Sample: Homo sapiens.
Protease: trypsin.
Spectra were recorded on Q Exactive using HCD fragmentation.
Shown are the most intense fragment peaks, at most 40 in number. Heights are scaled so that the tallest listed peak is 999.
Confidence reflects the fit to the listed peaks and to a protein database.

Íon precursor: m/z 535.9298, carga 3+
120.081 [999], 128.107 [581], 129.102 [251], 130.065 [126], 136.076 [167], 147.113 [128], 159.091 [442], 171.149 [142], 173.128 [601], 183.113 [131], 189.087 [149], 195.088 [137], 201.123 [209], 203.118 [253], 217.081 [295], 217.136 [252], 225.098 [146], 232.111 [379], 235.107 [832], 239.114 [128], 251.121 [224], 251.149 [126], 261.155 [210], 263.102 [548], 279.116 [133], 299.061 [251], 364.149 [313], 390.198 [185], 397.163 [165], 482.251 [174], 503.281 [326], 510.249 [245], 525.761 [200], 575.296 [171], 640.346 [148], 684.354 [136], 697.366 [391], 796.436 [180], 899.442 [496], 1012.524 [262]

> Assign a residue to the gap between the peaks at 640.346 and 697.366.
Spacing 57.020 -> glycine (G), residue mass 57.021.

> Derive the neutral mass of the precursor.
Using (m/z − 1.00728) × 3, the mass is 1604.768 Da.

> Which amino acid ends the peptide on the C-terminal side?
Lysine, written K.

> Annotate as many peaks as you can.
mz,ion
147.113,y1 +K
261.155,y3 +GG
390.198,y4 +E
503.281,y5 +L
640.346,y6 +H
697.366,y7 +G
796.436,y8 +V
899.442,y9 +C
1012.524,y10 +L
201.123,b2 +VT
129.102,y1-H2O
183.113,b2-H2O
173.128,a2
364.149,TDF internal
397.163,CVGH internal
120.081,Imm-F

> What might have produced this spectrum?
VTDFMLCVGHLEGGK
Confidence: very high